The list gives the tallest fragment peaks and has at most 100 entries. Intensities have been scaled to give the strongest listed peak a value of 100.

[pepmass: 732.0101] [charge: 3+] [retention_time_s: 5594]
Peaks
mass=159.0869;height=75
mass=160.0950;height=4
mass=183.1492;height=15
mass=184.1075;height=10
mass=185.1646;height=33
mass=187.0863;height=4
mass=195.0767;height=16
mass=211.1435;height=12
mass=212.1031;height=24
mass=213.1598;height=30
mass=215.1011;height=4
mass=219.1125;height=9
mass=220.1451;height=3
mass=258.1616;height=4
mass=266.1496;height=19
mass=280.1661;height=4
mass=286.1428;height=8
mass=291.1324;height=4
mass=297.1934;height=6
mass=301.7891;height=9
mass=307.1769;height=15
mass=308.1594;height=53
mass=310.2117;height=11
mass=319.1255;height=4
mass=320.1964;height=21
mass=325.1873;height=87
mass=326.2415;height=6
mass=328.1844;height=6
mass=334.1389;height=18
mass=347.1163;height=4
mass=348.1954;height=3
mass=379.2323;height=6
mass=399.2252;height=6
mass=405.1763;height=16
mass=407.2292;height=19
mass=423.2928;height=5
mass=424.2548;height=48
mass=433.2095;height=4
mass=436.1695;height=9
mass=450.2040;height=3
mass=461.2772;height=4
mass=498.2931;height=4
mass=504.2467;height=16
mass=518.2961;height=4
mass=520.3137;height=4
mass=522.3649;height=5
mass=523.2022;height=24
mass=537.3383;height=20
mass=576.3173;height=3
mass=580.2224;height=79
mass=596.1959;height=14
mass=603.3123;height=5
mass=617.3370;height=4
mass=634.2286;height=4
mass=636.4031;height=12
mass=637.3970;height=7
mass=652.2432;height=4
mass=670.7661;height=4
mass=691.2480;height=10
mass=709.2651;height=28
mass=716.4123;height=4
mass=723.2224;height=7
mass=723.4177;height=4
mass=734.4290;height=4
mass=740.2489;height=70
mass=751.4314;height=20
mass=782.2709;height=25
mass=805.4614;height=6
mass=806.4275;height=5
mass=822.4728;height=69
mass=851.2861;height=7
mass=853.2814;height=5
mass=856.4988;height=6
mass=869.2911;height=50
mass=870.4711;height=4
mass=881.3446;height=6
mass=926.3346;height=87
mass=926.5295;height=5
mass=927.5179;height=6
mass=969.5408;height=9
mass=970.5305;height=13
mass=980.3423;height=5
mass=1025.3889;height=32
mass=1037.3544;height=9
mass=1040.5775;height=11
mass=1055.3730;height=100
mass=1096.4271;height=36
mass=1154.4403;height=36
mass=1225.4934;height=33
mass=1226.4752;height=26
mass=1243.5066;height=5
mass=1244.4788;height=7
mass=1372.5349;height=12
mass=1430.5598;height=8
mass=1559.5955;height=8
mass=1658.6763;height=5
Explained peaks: y3 +PC[Glutathione]K at 652.2432, y4 +G at 709.2651, y5 +C[Carbamidomethyl] at 869.2911, y6 +W at 1055.3730, y7 +V at 1154.4403, y9 +FA at 1372.5349, b2 +NP at 212.1031, b3 +I at 325.1873, b4 +V at 424.2548, b5 +I at 537.3383, b6 +V at 636.4031, b7 +D at 751.4314, b8 +A at 822.4728, b9 +F at 969.5408, b10 +A at 1040.5775, y3-H2O at 634.2286, b2-NH3 at 195.0767, b3-H2O at 307.1769, b3-NH3 at 308.1594, b4-NH3 at 407.2292, b5-NH3 at 520.3137, a2 at 184.1075, a3 at 297.1934, internal PI-CO at 183.1492, internal IV-CO at 185.1646, internal PI at 211.1435, internal IV at 213.1598, internal VD at 215.1011, internal AF at 219.1125, internal PIV at 310.2117, internal IVI at 326.2415, internal IVD at 328.1844, internal DAF at 334.1389, internal WC[Carbamidomethyl] at 347.1163, internal IVDA at 399.2252, internal DAFA at 405.1763, internal PIVI at 423.2928, internal VDAF at 433.2095, internal PIVIV at 522.3649
Rank 1: NPIVIVDAFAVWC[Carbamidomethyl]GPC[Glutathione]K
How sure: strong, 90%
Alternatives: none close
Formula: C97H148N24O28S3
Precursor mass error: +1.3 ppm
Bonds covered: 13 of 16
Precursor neutral mass: 2193.008 Da
Stretches of unproven order: N1-P2, P15-K17

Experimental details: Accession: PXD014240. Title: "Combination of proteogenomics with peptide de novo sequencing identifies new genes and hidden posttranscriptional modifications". Organism(s): Sordaria macrospora. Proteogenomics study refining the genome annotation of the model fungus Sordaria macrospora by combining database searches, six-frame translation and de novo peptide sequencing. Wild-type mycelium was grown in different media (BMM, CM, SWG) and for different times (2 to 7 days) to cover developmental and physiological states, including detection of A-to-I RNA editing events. Experimental condition: strain: R19027 (wild type); genotype: wild type; genome: PRJNA391581; material: mycelium; time: 7 days; medium: BMM liquid medium; method: trypsin digestion, pH 8. The proteins had been digested by trypsin.